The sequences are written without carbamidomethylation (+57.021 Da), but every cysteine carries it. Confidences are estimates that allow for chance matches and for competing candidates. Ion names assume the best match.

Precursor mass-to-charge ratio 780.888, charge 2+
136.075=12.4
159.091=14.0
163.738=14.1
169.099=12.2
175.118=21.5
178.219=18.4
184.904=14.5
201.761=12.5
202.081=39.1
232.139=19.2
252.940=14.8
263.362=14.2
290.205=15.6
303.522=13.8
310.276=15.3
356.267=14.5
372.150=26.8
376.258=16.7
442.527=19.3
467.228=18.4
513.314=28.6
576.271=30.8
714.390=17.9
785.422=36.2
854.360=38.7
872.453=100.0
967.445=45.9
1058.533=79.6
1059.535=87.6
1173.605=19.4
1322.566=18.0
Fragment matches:
  175.118 y1
  232.139 y2
  513.314 y5
  714.390 y7
  785.422 y8
  872.453 y9
  1058.533 y10
  202.081 b2
  372.150 b4-H2O
  159.091 immonium W
  1059.535 y10 isotope
Candidates, best first:
- SNTSLWSASNPALGR | 0.99
Modified residues: none | Elemental formula: C66H105N21O23 | Intensity explained: 55% | Cleavages seen: 8 of 14 | Protein: Uncharacterized protein (Fjoh_0601, A5FMD1) | Measured neutral mass: 1559.761 Da | Order not shown by the fragments: S1-N2, T3-L5, S9-N10, P11-L13

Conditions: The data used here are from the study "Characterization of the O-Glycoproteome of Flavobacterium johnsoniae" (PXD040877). The biological source of the sample is Flavobacterium johnsoniae UW101. Sample conditions: strain: UW101; material: soluble fraction; extract: SDS-PAGE gel bands, trypsin digest. The peptides come from proteins digested with trypsin. MS used: Orbitrap Fusion Lumos.